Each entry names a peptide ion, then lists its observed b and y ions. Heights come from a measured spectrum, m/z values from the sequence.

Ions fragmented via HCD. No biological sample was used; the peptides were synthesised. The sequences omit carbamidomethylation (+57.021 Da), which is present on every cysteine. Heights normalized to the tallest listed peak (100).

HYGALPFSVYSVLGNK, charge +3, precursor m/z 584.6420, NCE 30
147.113=5% (y1)
261.156=7% (y2)
271.640=1% (b5^2)
301.130=7% (b2)
318.177=20% (y3)
320.166=15% (b6^2)
390.716=4% (y7^2)
393.700=2% (b7^2)
429.188=14% (b4)
431.261=22% (y4)
437.216=4% (b8^2)
486.751=1% (b9^2)
530.330=13% (y5)
542.272=100% (b5)
557.301=1% (y10^2)
568.282=1% (b10^2)
605.827=3% (y11^2)
617.362=36% (y6)
639.325=1% (b6)
780.425=60% (y7)
786.393=13% (b7)
873.425=15% (b8)
879.493=10% (y8)
966.525=20% (y9)
972.494=9% (b9)
1113.594=5% (y10)

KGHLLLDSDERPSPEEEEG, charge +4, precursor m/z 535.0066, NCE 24
205.082=14% (y2)
275.179=3% (b5^2)
323.183=2% (b3)
331.721=7% (b6^2)
334.124=2% (y3)
389.235=6% (b7^2)
422.226=6% (b11^3)
432.751=4% (b8^2)
436.267=3% (b4)
483.588=20% (b13^3)
490.264=7% (b9^2)
515.939=2% (b14^3)
549.351=4% (b5)
554.785=3% (b10^2)
558.953=57% (b15^3)
601.967=58% (b16^3)
632.836=15% (b11^2)
644.981=19% (b17^3)
662.435=3% (b6)
681.362=1% (b12^2)
687.996=2% (b18^3)
724.878=43% (b13^2)
773.405=2% (b14^2)
777.462=3% (b7)
837.926=100% (b15^2)
902.447=90% (b16^2)
966.969=13% (b17^2)
979.521=2% (b9)

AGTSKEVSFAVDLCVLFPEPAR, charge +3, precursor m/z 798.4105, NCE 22
175.119=2% (y1)
285.156=6% (y5^2)
343.209=14% (y3)
358.690=6% (y6^2)
415.232=1% (y7^2)
445.241=1% (b5)
454.230=1% (b9^2)
464.766=1% (y8^2)
472.251=3% (y4)
489.748=6% (b10^2)
539.282=4% (b11^2)
544.781=5% (y9^2)
569.304=100% (y5)
574.283=2% (b6)
596.796=23% (b12^2)
653.338=13% (b13^2)
673.352=8% (b7)
708.371=1% (y12^2)
716.373=80% (y6)
733.353=22% (b14^2)
760.384=4% (b8)
782.887=24% (b15^2)
829.457=45% (y7)
839.429=25% (b16^2)
907.452=5% (b9)
912.964=9% (b17^2)
928.525=15% (y8)
961.490=1% (b18^2)
974.995=4% (y17^2)
978.489=8% (b10)
1026.011=2% (b19^2)
1077.557=8% (b11)
1088.556=13% (y9)
1192.584=7% (b12)
1201.640=2% (y10)
1305.668=5% (b13)
1316.667=3% (y11)
1465.699=2% (b14)
1564.768=1% (b15)
1677.852=1% (b16)

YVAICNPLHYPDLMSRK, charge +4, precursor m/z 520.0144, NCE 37
147.113=9% (y1)
263.139=24% (b2)
303.214=3% (y2)
334.176=10% (b3)
390.246=14% (y3)
423.729=7% (y7^2)
505.260=6% (y8^2)
521.286=19% (y4)
573.790=21% (y9^2)
630.332=4% (y10^2)
634.370=31% (y5)
678.858=22% (y11^2)
735.880=6% (y12^2)
749.397=11% (y6)
815.895=25% (y13^2)
844.402=3% (b14^2)
846.450=100% (y7)
872.437=5% (y14^2)
907.956=5% (y15^2)
1009.514=43% (y8)
1146.572=31% (y9)
1259.656=4% (y10)
1356.709=9% (y11)

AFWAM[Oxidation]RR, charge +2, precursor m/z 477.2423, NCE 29
175.119=100% (y1)
219.113=49% (b2)
275.150=3% (y4^2)
331.220=11% (y2)
368.190=31% (y5^2)
405.192=27% (b3)
441.724=20% (y6^2)
476.229=15% (b4)
549.293=11% (y4)
735.372=11% (y5)
779.366=11% (b6)

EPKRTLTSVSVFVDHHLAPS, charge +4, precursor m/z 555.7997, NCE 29
106.050=4% (y1)
203.103=100% (y2)
227.103=1% (b2)
274.140=5% (y3)
331.174=1% (y6^2)
355.198=1% (b3)
388.688=1% (y7^2)
449.254=1% (b12^3)
457.259=1% (b8^2)
499.256=1% (y14^3)
506.793=1% (b9^2)
511.299=2% (b4)
511.756=1% (y9^2)
520.619=2% (b14^3)
524.283=3% (y5)
550.309=3% (b10^2)
566.305=1% (b15^3)
599.843=2% (b11^2)
604.807=1% (y11^2)
611.992=6% (b16^3)
649.686=5% (b17^3)
661.342=3% (y6)
665.365=1% (y18^3)
673.365=11% (b18^3)
697.716=1% (y19^3)
722.912=1% (b13^2)
776.369=2% (y7)
780.425=1% (b14^2)
848.954=1% (b15^2)
875.437=1% (y8)
917.484=2% (b16^2)
1012.579=1% (b9)
1198.679=1% (b11)

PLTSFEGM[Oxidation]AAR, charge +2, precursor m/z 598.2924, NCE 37
175.119=30% (y1)
211.144=100% (b2)
246.156=8% (y2)
312.192=25% (b3)
317.193=13% (y3)
399.224=4% (b4)
521.250=33% (y5)
650.293=24% (y6)
675.335=1% (b6)
797.361=20% (y7)
884.393=31% (y8)
985.441=53% (y9)
1098.525=16% (y10)

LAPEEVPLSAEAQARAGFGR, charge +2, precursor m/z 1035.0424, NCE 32
175.119=13% (y1)
232.140=4% (y2)
436.230=4% (y4)
507.267=16% (y5)
540.266=29% (b5)
610.810=4% (y12^2)
639.335=16% (b6)
715.879=53% (y14^2)
765.413=46% (y15^2)
829.934=35% (y16^2)
933.501=23% (y9)
942.982=100% (y18^2)
978.500=14% (y19^2)
1430.750=28% (y14)

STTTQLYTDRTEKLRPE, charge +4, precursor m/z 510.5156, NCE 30
148.060=13% (y1)
189.087=26% (b2)
245.113=14% (y2)
257.653=1% (y4^2)
290.135=1% (b3)
321.700=2% (y5^2)
343.533=4% (y8^3)
391.182=2% (b4)
401.214=3% (y3)
415.558=5% (y10^3)
469.912=12% (y11^3)
507.607=5% (y12^3)
514.298=9% (y4)
514.796=16% (y8^2)
519.241=2% (b5)
550.293=10% (y13^3)
572.309=19% (y9^2)
583.976=24% (y14^3)
617.658=38% (y15^3)
622.833=100% (y10^2)
631.334=2% (b16^3)
632.325=2% (b6)
642.393=5% (y5)
651.341=5% (y16^3)
704.365=96% (y11^2)
760.907=56% (y12^2)
824.936=39% (y13^2)
872.484=1% (y7)
875.460=8% (y14^2)
1028.585=1% (y8)

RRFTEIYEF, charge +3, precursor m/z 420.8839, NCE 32
166.086=100% (y1)
281.166=3% (b4^2)
345.688=94% (b5^2)
402.230=41% (b6^2)
483.761=31% (b7^2)
548.283=22% (b8^2)
690.368=6% (b5)
803.452=11% (b6)

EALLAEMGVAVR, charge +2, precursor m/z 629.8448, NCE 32
175.119=17% (y1)
201.087=41% (b2)
314.171=34% (b3)
345.224=9% (y3)
427.255=5% (b4)
444.293=4% (y4)
501.314=30% (y5)
627.335=4% (b6)
632.355=27% (y6)
761.397=50% (y7)
832.435=100% (y8)
945.519=42% (y9)
1058.603=10% (y10)